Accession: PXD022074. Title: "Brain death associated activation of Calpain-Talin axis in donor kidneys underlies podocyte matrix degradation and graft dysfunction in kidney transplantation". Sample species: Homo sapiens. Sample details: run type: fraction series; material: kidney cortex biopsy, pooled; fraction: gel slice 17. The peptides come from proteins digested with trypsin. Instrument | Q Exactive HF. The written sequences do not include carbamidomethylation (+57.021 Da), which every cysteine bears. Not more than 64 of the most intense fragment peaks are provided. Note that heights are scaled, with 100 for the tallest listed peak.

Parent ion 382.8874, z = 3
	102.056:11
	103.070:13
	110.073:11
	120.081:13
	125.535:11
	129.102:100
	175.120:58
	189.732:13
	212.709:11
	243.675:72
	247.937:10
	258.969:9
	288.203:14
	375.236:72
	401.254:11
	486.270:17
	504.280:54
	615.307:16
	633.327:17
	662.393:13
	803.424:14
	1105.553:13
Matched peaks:
- y1 +R, 175.120
- y2 +L, 288.203
- y3 +S, 375.236
- y4 +E, 504.280
- y5 +E, 633.327
- y7 +GI, 803.424
- b4, 401.254
- y4-H2O, 486.270
- y5-H2O, 615.307
- imm(E), 102.056
Likeliest peptide: SKKGIEESLR
Probability correct: 98%
Close rivals: -
Modifications: none
Molecular formula: C48H87N15O17
Theoretical neutral mass: 1145.6404 Da
Explained intensity: 50%
Cleavages seen: 7 of 9
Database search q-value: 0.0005
Organism: Homo sapiens
Precursor neutral mass: 1145.640 Da